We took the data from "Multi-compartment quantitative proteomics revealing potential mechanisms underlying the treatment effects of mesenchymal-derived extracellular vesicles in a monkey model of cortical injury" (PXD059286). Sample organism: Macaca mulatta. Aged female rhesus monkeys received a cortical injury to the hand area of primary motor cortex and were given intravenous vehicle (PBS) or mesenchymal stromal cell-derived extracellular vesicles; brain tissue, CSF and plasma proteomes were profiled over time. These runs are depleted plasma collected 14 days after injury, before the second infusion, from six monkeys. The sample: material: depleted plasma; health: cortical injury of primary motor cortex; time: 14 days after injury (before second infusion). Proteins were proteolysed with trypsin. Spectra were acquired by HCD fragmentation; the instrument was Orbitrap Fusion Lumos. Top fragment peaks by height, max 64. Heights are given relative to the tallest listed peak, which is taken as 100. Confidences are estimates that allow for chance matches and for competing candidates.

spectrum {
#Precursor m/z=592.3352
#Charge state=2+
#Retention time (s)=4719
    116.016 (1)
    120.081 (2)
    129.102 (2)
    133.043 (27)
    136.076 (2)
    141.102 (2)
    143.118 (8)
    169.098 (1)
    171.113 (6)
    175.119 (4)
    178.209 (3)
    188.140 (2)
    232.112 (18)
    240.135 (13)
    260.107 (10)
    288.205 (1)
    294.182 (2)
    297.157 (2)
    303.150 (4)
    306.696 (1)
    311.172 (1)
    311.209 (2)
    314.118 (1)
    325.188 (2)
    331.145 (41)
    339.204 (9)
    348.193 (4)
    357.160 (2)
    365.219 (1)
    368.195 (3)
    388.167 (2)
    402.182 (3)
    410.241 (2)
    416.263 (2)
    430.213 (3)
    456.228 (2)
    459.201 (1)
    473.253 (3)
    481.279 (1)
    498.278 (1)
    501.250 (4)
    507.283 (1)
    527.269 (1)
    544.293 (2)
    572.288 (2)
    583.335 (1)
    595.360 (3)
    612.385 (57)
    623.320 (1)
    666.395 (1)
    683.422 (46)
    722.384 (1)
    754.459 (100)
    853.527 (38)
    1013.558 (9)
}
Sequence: GLC(cam)VAAPVQLR
How sure: very strong
PTMs: carbamidomethylation on C3
Elemental formula: C51H90N16O14S
Monoisotopic mass: 1182.6543 Da
Error: +1.3 ppm
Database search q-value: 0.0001
Measured neutral mass: 1182.656 Da
Stretches of unproven order: G1-L2, P7-V8
Fragment matches: 754.459 y7; 612.385 y5; 683.422 y6; 331.145 b3; 853.527 y8; 133.043 imm(C(cam)); 232.112 int. C(cam)V-CO; 240.135 int. AAP; 260.107 int. C(cam)V; 1013.558 y9; 339.204 int. VAAP; 143.118 a2; 171.113 b2; 175.119 y1; 303.150 a3; 501.250 b5; 402.182 int. C(cam)VAA; 430.213 b4; 473.253 a5; 595.360 y5-NH3; 544.293 a6; 325.188 int. PVQ; 572.288 b6; 141.102 int. AP-CO; 416.263 y3; 169.098 int. AP; 583.335 precursor-H2O++; 288.205 y2; 666.395 y6-NH3; 507.283 y9++; 306.696 y5++